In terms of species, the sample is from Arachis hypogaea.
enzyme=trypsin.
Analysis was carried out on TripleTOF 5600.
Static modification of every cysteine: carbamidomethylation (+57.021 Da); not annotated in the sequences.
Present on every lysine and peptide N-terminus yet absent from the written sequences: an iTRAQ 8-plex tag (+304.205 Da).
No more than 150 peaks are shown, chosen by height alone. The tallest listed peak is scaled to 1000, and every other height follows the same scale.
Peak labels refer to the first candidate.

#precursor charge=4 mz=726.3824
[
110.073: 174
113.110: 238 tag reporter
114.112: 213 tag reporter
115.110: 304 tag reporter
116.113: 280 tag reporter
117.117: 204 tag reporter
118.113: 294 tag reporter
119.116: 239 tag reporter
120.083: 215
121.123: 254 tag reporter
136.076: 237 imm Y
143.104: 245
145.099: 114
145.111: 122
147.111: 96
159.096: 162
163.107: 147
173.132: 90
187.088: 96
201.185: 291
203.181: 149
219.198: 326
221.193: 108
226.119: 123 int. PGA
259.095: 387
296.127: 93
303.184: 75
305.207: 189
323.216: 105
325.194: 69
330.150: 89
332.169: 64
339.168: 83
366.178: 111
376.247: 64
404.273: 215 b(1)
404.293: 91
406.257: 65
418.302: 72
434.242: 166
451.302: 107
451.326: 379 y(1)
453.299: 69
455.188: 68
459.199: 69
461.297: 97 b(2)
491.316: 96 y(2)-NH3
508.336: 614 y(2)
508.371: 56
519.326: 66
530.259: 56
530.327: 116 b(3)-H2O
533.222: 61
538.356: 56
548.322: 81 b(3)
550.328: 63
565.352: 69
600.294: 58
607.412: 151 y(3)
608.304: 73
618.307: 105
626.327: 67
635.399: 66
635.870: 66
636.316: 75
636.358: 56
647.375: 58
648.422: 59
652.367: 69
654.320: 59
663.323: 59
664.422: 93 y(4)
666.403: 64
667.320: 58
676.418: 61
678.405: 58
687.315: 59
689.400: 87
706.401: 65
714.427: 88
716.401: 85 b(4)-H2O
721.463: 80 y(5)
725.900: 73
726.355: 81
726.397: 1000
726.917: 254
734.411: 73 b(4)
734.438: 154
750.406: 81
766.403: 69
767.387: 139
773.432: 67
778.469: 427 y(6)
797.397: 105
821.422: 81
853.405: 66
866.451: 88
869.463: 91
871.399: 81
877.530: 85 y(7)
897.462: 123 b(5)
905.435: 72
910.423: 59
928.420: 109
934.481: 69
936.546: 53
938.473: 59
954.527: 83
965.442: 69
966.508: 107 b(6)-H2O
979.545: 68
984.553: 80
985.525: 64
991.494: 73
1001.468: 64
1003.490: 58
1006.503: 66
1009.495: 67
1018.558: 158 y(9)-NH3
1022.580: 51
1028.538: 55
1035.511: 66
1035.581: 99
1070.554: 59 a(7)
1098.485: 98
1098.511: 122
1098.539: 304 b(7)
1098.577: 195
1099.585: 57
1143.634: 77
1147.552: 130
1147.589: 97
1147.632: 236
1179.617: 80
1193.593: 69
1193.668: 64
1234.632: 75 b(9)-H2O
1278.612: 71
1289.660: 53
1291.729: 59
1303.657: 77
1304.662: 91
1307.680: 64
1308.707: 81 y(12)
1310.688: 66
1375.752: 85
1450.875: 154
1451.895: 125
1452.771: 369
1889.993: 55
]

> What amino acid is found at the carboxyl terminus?
The residue is lysine (K).

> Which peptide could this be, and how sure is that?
{"VGSWYSNPGAGTLESGGTVGGGVGK": "very high, 99%"}